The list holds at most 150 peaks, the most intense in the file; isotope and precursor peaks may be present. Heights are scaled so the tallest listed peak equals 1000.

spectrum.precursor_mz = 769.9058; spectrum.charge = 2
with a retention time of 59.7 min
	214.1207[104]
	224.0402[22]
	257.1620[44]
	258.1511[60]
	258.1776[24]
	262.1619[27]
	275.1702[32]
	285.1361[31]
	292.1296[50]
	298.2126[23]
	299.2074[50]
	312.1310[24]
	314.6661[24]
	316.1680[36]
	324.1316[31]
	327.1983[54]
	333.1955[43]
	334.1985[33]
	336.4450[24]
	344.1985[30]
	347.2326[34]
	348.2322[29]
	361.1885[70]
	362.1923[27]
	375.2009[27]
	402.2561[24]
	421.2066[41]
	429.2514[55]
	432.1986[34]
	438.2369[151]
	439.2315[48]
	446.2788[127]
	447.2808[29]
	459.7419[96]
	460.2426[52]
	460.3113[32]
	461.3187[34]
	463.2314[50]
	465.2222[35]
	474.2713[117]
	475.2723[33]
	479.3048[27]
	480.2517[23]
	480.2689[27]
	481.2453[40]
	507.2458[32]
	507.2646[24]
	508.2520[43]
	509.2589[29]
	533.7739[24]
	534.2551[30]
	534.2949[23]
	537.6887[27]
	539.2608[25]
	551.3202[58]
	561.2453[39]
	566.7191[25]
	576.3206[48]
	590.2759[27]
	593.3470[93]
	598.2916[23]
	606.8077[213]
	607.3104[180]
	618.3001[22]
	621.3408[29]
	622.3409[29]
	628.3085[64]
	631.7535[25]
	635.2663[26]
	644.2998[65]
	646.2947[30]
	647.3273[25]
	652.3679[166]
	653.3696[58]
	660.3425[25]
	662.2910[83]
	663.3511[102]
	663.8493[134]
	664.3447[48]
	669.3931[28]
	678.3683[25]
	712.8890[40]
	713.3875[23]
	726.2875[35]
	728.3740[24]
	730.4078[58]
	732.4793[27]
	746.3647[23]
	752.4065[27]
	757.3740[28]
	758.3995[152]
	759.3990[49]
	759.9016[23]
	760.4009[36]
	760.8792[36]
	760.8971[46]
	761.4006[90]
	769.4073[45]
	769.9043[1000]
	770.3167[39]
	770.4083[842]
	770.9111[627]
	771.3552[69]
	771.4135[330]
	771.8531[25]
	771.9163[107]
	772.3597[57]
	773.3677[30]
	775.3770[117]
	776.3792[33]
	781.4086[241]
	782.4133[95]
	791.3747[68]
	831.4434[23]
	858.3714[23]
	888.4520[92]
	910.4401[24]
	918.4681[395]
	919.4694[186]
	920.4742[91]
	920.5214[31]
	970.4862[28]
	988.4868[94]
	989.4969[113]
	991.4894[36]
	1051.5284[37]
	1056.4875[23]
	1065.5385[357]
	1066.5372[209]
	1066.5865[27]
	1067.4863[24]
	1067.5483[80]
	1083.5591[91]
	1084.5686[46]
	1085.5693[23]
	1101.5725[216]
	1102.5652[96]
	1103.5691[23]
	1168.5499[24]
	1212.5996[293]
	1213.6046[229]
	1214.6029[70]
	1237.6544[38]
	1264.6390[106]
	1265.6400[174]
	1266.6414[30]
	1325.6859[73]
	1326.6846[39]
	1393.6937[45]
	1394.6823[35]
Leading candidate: GGVIFFHETLYQK
Conf.: 99%
Mods: none
Mass error: +2.7 ppm
Specificity: one end was not made by the enzyme
Matched peaks:
214.1207 → b3
257.1620 → y2-H2O
275.1702 → y2
285.1361 → int FH
292.1296 → int YQ
299.2074 → a4
327.1983 → b4
421.2066 → y3-NH3
438.2369 → y3
446.2788 → a5
447.2808 → a5 isotope
459.7419 → y7++
460.2426 → y7++ isotope
474.2713 → b5
475.2723 → b5 isotope
481.2453 → int HETL
507.2458 → int ETLY
534.2949 → y4-NH3
551.3202 → y4
561.2453 → int FFHE
593.3470 → a6
598.2916 → y9-NH3++
606.8077 → y9++
607.3104 → y9++ isotope
621.3408 → b6
652.3679 → y5
653.3696 → y5 isotope
663.3511 → y10++
663.8493 → y10++ isotope
712.8890 → y11++
713.3875 → y11++ isotope
730.4078 → a7
758.3995 → b7
759.3990 → b7 isotope
760.4009 → b7 2nd isotope
760.8971 → precursor-H2O++
761.4006 → precursor-NH3++
769.9043 → precursor++
770.4083 → precursor++ isotope
770.9111 → precursor++ 2nd isotope
771.4135 → precursor++ 3rd isotope
781.4086 → y6
782.4133 → y6 isotope
918.4681 → y7
919.4694 → y7 isotope
920.4742 → y7 2nd isotope
970.4862 → b9-H2O
988.4868 → b9
989.4969 → b9 isotope
1065.5385 → y8
1066.5372 → y8 isotope
1067.5483 → y8 2nd isotope
1083.5591 → b10-H2O
1084.5686 → b10-H2O isotope
1085.5693 → b10-H2O 2nd isotope
1101.5725 → b10
1212.5996 → y9
1213.6046 → y9 isotope
1214.6029 → y9 2nd isotope
1264.6390 → b11
1325.6859 → y10
1326.6846 → y10 isotope

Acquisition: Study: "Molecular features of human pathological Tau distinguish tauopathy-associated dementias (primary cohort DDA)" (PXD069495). Sample species: Homo sapiens. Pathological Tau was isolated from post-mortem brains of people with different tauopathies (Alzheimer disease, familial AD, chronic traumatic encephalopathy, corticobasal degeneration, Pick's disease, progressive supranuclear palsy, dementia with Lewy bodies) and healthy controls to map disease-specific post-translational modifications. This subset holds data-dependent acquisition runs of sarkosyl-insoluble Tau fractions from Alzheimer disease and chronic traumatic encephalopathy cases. Experimental condition: material: cerebral cortex; clinical group: chronic traumatic encephalopathy; extract: sarkosyl-insoluble fraction. Proteins were subjected to digestion with trypsin. Spectrometer: timsTOF Pro.